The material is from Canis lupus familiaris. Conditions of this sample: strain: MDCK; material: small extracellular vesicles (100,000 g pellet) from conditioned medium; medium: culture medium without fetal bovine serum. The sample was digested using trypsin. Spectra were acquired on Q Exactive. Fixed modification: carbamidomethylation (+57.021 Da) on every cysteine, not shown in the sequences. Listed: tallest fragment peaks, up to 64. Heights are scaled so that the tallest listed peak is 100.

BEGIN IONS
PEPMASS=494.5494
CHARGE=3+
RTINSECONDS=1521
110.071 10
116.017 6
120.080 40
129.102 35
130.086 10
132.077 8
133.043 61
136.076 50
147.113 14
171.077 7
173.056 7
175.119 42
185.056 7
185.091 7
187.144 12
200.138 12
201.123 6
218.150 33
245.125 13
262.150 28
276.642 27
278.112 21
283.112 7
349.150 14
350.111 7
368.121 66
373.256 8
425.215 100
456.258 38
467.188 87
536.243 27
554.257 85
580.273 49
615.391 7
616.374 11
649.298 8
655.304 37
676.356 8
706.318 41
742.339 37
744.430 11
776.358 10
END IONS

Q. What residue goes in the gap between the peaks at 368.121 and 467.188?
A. The step is 99.067; valine (V) has residue mass 99.068 and matches it.

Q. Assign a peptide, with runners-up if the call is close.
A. {"DDHVICSTEYSR": "99%"}

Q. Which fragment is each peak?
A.
175.119  y1
262.150  y2
425.215  y3
554.257  y4
655.304  y5
742.339  y6
368.121  b3
467.188  b4
580.273  b5
245.125  y2-NH3
536.243  y4-H2O
350.111  b3-H2O
110.071  immonium H
133.043  immonium C(cam)
136.076  immonium Y